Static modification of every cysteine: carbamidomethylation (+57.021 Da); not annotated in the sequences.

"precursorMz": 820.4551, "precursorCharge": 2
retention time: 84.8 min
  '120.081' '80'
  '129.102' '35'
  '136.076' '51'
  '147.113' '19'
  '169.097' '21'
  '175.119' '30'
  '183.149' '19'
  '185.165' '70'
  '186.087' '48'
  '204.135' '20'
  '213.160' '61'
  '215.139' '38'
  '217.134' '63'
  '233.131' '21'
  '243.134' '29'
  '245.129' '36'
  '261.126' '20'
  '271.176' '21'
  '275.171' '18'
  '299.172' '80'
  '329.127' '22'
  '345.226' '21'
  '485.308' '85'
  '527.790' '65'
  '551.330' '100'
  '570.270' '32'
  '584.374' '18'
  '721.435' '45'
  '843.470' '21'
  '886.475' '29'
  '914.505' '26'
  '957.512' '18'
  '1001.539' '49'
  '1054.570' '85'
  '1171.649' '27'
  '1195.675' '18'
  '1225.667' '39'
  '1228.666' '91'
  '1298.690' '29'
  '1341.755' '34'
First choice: NALLGGLSAAQLADVAR
Est. probability: 0.90
Also possible: none found
Elemental formula: C70H122N22O23; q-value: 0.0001; Organism: Phaeocystis antarctica; Observed mass: 1638.896 Da
Fragment annotation: 175.119 [y1] | 186.087 [b2] | 271.176 [a3] | 299.172 [b3] | 345.226 [y3] | 843.470 [y8] | 914.505 [y9] | 1001.539 [y10] | 1171.649 [y12] | 1228.666 [y13] | 1341.755 [y14]

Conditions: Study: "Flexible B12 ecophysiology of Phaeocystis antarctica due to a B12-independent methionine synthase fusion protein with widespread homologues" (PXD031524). Organism: Phaeocystis antarctica. The peptides come from proteins digested with trypsin. The spectra were recorded on Q Exactive.